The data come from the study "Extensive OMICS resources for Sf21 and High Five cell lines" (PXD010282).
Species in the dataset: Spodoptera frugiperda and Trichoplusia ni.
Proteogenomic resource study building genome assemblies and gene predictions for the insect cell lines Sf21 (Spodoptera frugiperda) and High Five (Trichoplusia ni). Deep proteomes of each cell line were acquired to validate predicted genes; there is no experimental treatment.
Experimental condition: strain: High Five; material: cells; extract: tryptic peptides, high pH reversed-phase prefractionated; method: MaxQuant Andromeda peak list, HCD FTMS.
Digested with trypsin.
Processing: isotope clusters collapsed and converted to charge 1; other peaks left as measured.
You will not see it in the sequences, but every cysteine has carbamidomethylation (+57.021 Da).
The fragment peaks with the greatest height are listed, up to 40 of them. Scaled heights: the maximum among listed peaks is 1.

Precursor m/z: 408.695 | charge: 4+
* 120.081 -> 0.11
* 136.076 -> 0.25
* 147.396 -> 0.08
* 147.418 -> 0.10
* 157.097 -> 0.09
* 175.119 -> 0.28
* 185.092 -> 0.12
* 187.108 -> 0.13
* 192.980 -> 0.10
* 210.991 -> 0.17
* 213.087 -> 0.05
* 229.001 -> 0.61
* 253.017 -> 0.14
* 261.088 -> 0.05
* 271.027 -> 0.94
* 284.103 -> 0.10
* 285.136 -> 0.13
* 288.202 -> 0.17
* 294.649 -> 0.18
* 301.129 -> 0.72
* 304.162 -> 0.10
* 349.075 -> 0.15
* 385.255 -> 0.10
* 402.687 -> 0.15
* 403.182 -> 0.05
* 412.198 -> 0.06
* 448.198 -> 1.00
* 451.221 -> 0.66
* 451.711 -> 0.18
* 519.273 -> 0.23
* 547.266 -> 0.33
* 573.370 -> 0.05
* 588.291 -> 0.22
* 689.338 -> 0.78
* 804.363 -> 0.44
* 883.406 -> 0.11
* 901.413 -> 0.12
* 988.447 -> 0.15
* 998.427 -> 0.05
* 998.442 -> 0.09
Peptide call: YHFVPSPDTHFER, near certain
Modifications: none
Elemental formula: C76H102N20O21
Intensity explained: 58%
Cleavages seen: 10 of 12
Observed mass: 1630.751 Da
Residues whose order the peaks leave open: Y1-H2, H10-F11
Peak annotations:
- 175.119: y1
- 304.162: y2
- 588.291: y4
- 294.649: y4^2
- 689.338: y5
- 804.363: y6
- 402.687: y6^2
- 901.413: y7
- 988.447: y8
- 301.129: b2
- 448.198: b3
- 547.266: b4
- 883.406: y7-H2O
- 519.273: a4
- 157.097: internal PS-CO
- 185.092: internal PS
- 213.087: internal PD
- 285.136: internal HF
- 120.081: imm F
- 136.076: imm Y